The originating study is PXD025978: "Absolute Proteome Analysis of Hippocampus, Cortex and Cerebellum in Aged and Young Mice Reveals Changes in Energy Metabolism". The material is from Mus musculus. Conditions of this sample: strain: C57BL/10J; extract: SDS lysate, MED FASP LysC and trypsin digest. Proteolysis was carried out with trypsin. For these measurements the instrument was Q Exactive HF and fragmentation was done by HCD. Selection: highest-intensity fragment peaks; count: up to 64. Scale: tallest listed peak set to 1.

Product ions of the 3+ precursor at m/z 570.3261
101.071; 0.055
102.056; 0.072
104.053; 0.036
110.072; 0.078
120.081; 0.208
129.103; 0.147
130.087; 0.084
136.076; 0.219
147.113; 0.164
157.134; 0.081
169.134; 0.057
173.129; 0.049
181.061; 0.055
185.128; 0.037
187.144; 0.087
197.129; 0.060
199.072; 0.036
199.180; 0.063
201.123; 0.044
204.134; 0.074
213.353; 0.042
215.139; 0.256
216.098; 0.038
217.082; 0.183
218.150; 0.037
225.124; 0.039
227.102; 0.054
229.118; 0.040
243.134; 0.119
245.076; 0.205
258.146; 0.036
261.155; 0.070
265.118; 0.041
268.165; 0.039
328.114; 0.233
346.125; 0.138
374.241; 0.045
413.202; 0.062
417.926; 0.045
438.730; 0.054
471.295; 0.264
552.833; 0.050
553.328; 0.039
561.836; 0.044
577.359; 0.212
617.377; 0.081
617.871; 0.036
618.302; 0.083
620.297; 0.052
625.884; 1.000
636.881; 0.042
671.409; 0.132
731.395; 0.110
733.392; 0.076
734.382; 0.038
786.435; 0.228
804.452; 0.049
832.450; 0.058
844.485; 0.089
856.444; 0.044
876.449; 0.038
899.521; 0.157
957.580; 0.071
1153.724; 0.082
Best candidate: DETIPPVSLLRNQVK (prob. 99%)
Calculated mass: 1707.9519 Da
Precursor mass error: +2.7 ppm
Bonds covered: 7 of 14
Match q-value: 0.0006
From protein: Acyl-coenzyme A thioesterase 2, mitochondrial (Acot2, Q9QYR9)
Protein positions: 310-324
Protein's organism: Mus musculus
Stretches of unproven order: D1-E2, P6-V7, S8-N12, Q13-V14
Fragment ions:
101.071; 0.055 "Imm-Q"
102.056; 0.072 "Imm-E"
104.053; 0.036 "?"
110.072; 0.078 "?"
120.081; 0.208 "?"
129.103; 0.147 "y1-H2O+"
130.087; 0.084 "y1-NH3+"
136.076; 0.219 "?"
147.113; 0.164 "y1+"
157.134; 0.081 "?"
169.134; 0.057 "?"
173.129; 0.049 "?"
181.061; 0.055 "?"
185.128; 0.037 "?"
187.144; 0.087 "?"
197.129; 0.060 "?"
199.072; 0.036 "?"
199.180; 0.063 "?"
201.123; 0.044 "?"
204.134; 0.074 "?"
213.353; 0.042 "?"
215.139; 0.256 "?"
216.098; 0.038 "?"
217.082; 0.183 "a2+"
218.150; 0.037 "?"
225.124; 0.039 "?"
227.102; 0.054 "?"
229.118; 0.040 "?"
243.134; 0.119 "?"
245.076; 0.205 "b2+"
258.146; 0.036 "?"
261.155; 0.070 "?"
265.118; 0.041 "?"
268.165; 0.039 "?"
328.114; 0.233 "b3-H2O+"
346.125; 0.138 "b3+"
374.241; 0.045 "y3+"
413.202; 0.062 "?"
417.926; 0.045 "?"
438.730; 0.054 "?"
471.295; 0.264 "?"
552.833; 0.050 "?"
553.328; 0.039 "?"
561.836; 0.044 "?"
577.359; 0.212 "y10++"
617.377; 0.081 "y11-NH3++"
617.871; 0.036 "?"
618.302; 0.083 "?"
620.297; 0.052 "?"
625.884; 1.000 "y11++"
636.881; 0.042 "?"
671.409; 0.132 "?"
731.395; 0.110 "?"
733.392; 0.076 "?"
734.382; 0.038 "b7-H2O+"
786.435; 0.228 "?"
804.452; 0.049 "?"
832.450; 0.058 "?"
844.485; 0.089 "?"
856.444; 0.044 "?"
876.449; 0.038 "?"
899.521; 0.157 "?"
957.580; 0.071 "y8+"
1153.724; 0.082 "?"